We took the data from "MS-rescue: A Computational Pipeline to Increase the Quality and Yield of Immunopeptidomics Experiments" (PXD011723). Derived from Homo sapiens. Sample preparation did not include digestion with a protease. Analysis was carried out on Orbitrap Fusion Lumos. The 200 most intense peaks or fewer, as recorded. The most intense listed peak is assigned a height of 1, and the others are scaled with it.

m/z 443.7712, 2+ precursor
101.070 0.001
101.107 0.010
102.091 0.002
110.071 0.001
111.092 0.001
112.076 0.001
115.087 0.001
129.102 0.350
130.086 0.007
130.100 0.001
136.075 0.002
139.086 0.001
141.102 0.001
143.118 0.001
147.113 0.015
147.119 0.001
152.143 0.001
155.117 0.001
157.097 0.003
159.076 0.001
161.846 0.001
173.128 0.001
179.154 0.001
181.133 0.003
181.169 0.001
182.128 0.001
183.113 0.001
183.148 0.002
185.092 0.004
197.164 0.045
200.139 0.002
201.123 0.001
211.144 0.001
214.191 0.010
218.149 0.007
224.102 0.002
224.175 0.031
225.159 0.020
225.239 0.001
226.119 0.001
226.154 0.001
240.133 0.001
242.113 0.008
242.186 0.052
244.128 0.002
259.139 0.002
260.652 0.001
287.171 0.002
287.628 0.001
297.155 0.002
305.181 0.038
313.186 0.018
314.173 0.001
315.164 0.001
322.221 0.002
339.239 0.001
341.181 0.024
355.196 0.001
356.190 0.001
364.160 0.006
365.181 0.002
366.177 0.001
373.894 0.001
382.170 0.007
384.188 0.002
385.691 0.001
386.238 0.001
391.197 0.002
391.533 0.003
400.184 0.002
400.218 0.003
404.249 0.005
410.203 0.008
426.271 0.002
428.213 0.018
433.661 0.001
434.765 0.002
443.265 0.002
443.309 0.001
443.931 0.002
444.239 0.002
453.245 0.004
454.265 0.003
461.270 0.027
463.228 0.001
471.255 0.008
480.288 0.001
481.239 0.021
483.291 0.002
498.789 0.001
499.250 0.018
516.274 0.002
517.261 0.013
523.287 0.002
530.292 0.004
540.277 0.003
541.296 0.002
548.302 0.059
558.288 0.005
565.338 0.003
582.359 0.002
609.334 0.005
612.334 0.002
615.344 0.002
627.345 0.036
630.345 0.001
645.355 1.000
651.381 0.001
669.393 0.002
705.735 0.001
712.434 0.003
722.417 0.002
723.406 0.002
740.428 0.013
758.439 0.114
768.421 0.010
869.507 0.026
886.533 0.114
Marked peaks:
mz,ion
147.11,y1
218.15,y2
305.18,y3
404.25,y4
461.27,y5
548.30,y6
645.36,y7
758.44,y8
242.19,b2
339.24,b3
426.27,b4
483.29,b5
582.36,b6
669.39,b7
740.43,b8
129.10,y1-H2O
130.09,y1-NH3
200.14,y2-H2O
201.12,y2-NH3
287.17,y3-H2O
386.24,y4-H2O
530.29,y6-H2O
627.35,y7-H2O
314.17,y7-H2O++
224.18,b2-H2O
225.16,b2-NH3
565.34,b6-NH3
651.38,b7-H2O
722.42,b8-H2O
723.41,b8-NH3
101.11,a1
214.19,a2
712.43,a8
434.77,prec-H2O++
886.53,prec
157.10,internal GV
159.08,internal SA
183.15,internal LP-CO
185.09,internal PS
211.14,internal LP
224.10,internal PSG-H2O
226.12,internal SGV-H2O
242.11,internal PSG
244.13,internal SGV
315.16,internal GVSA
341.18,internal PSGV
355.20,internal LPSG
428.21,internal PSGVS
499.25,internal PSGVSA
Best candidate: KLPSGVSAK
Estimated confidence: 99%
Alternative assignments: nothing close
Monoisotopic mass: 885.5284 Da | Precursor mass error: -0.6 ppm | Bond coverage: 8 of 8 | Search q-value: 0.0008 | From protein: RRP12-like protein (RRP12, Q5JTH9) | Residues the ladder does not order: none